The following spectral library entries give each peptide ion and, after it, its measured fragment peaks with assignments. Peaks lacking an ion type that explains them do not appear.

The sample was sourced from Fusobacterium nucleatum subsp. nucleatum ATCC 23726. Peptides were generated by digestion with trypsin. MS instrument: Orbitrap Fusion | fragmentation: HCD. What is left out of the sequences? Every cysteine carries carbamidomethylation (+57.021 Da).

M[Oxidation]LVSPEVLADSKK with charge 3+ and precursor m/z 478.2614
129.102   61 (y1-18)
130.086   8 (y1-17)
147.113   17 (y1)
157.098   6 (internal SP-28)
157.133   6 (internal LA-28)
185.092   6 (internal SP)
185.128   7 (internal LA)
185.165   11 (internal LV-28)
187.108   5 (internal VS)
197.129   6 (b2-64)
198.124   7 (internal SK-18)
199.108   7 (internal PE-28)
213.160   8 (internal LV)
216.134   30 (internal SK)
227.103   22 (internal PE)
233.132   41 (a2)
261.127   27 (b2)
275.209   11 (y2)
296.197   13 (b3-64)
314.137   15 (internal SPE)
326.172   12 (internal PEV)
360.196   36 (b3)
362.240   41 (y3)
383.229   22 (b4-64)
387.189   7 (internal LADS)
413.203   10 (internal VSPE)
429.218   13 (b4-18)
447.229   30 (b4)
459.253   5 (y4-18)
493.780   23 (y9^2+)
530.292   7 (y5-18)
537.291   10 (y10^2+)
548.305   100 (y5)
609.325   28 (b6-64)
643.377   5 (y12^2+)
661.389   79 (y6)
673.323   24 (b6)
708.393   22 (b7-64)
760.456   30 (y7)
772.393   9 (b7)
889.500   12 (y8)
986.547   9 (y9)
Estimated probability: 99%

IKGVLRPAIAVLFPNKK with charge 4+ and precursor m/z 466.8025
243.656   13 (y4^2+)
275.209   17 (y2)
317.192   10 (y5^2+)
340.201   23 (internal PNK)
389.255   13 (y3)
418.281   7 (b8^2+)
469.279   11 (y4-17)
474.824   12 (b9^2+)
486.306   100 (y4)
510.343   48 (b10^2+)
559.878   24 (b11^2+)
633.374   39 (y5)
746.460   19 (y6)
1019.672   33 (b10)
1090.747   10 (a11)
1118.743   20 (b11)
Estimated probability: 99%

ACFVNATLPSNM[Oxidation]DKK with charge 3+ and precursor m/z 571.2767
147.112   15 (y1)
204.081   19 (a2)
232.075   35 (b2)
275.210   12 (y2)
361.187   11 (internal FVN)
386.201   8 (y7-64^2+)
418.204   18 (y7^2+)
663.304   7 (b6)
738.356   15 (y6)
746.337   7 (b7-18)
771.404   58 (y7-64)
817.387   9 (y7-18)
835.401   100 (y7)
948.477   14 (y8)
985.536   7 (y9-64)
1049.529   12 (y9)
1234.590   7 (y11)
Estimated probability: 99%

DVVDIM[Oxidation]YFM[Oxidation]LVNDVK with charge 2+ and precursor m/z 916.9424
147.112   34 (y1)
187.107   85 (a2)
215.103   100 (b2)
246.181   41 (y2)
314.172   17 (b3)
376.155   17 (internal DIM[Oxidation])
429.201   38 (b4)
475.247   36 (y4)
574.317   19 (y5)
687.394   16 (y6)
834.433   14 (y7)
981.493   20 (y8)
1080.574   19 (y9-64)
1144.579   14 (y9)
1291.581   9 (y10)
1340.690   12 (y11-64)
Estimated probability: 99%

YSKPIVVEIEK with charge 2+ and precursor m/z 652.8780
129.102   100 (y1-18)
130.086   4 (y1-17)
136.076   14 (imm. Y)
147.113   7 (y1)
223.109   9 (a2)
251.104   4 (b2)
258.146   8 (y2-18)
276.156   9 (y2)
310.214   20 (internal PIV)
328.189   5 (internal VVE)
342.203   3 (internal VEI)
361.189   3 (b3-18)
379.201   2 (b3)
389.242   9 (y3)
409.283   9 (internal PIVV)
441.274   4 (internal IVVE)
463.784   8 (y8^2+)
471.246   2 (internal VEIE)
500.270   3 (y4-18)
518.285   11 (y4)
527.832   7 (y9^2+)
538.327   29 (internal PIVVE)
617.354   12 (y5)
688.404   2 (b6)
716.421   15 (y6)
829.508   7 (y7)
908.549   3 (y8-18)
926.561   65 (y8)
1054.650   3 (y9)
Estimated probability: 99%